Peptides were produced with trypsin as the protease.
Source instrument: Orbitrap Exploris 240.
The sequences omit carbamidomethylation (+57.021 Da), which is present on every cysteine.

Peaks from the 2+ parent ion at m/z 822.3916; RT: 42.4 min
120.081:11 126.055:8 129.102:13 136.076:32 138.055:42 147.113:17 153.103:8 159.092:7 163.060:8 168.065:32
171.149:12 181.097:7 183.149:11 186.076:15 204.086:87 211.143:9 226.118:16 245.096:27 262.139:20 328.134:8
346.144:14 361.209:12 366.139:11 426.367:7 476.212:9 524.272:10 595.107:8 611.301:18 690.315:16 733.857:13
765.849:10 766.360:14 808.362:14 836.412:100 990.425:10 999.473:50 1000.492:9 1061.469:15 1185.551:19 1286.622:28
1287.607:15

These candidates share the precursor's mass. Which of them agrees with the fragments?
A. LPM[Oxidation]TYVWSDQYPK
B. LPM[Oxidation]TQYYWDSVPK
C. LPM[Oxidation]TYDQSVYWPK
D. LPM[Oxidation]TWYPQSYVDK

Answer: D

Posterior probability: 99%
Peak annotations:
ion	m/z
y1	147.113
y2	262.139
y3	361.209
y4	524.272
y5	611.301
y7	836.412
y8	999.473
y9	1185.551
y10	1286.622
y12++	765.849
b2	211.143
b6	808.362
y1-H2O	129.102
a2	183.149
PQ internal	226.118
PM[Oxidation] internal	245.096
PM[Oxidation]T-H2O internal	328.134
PM[Oxidation]T internal	346.144
YPQS internal	476.212
immonium Y	136.076
immonium W	159.092